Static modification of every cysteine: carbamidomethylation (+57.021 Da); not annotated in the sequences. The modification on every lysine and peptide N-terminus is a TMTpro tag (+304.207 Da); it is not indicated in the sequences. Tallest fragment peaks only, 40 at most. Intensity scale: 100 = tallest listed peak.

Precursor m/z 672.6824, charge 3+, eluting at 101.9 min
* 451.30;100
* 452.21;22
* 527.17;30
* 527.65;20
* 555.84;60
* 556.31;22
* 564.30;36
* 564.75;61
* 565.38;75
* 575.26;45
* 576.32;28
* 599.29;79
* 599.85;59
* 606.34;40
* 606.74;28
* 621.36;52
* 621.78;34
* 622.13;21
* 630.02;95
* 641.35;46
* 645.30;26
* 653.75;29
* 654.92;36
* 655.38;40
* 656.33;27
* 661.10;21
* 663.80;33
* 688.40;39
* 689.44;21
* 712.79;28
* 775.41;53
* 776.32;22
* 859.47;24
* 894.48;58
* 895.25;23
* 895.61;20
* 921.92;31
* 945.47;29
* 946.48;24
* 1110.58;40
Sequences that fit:
- CGFPFSAGLSLDWVR [90%]
Precursor error: -0.3 ppm
Matched intensity: 30%
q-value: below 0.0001
Observed mass: 2015.025 Da
Order not fixed by the main ion series: C1-A7, D12-V14
Ions assigned:
* 451.30;100 <unassigned>
* 452.21;22 <unassigned>
* 527.17;30 <b7-H2O 2+>
* 527.65;20 <unassigned>
* 555.84;60 <b8-H2O 2+>
* 556.31;22 <unassigned>
* 564.30;36 <unassigned>
* 564.75;61 <b8 2+>
* 565.38;75 <unassigned>
* 575.26;45 <y4>
* 576.32;28 <unassigned>
* 599.29;79 <unassigned>
* 599.85;59 <unassigned>
* 606.34;40 <unassigned>
* 606.74;28 <unassigned>
* 621.36;52 <b9 2+>
* 621.78;34 <unassigned>
* 622.13;21 <unassigned>
* 630.02;95 <unassigned>
* 641.35;46 <a3>
* 645.30;26 <unassigned>
* 653.75;29 <unassigned>
* 654.92;36 <unassigned>
* 655.38;40 <unassigned>
* 656.33;27 <unassigned>
* 661.10;21 <unassigned>
* 663.80;33 <unassigned>
* 688.40;39 <y5>
* 689.44;21 <y5 iso1>
* 712.79;28 <unassigned>
* 775.41;53 <y6>
* 776.32;22 <unassigned>
* 859.47;24 <unassigned>
* 894.48;58 <unassigned>
* 895.25;23 <unassigned>
* 895.61;20 <unassigned>
* 921.92;31 <b14 2+>
* 945.47;29 <y8>
* 946.48;24 <unassigned>
* 1110.58;40 <unassigned>

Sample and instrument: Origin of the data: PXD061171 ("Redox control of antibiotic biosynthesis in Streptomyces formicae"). Material from Streptomyces formicae was analysed. Sample details: material: whole-cell biomass; medium: SFM agar; time: 5 days growth. Proteins were cut into peptides with trypsin. Setup: Orbitrap Eclipse, CID. Expect fragment mass errors of up to 0.5 m/z.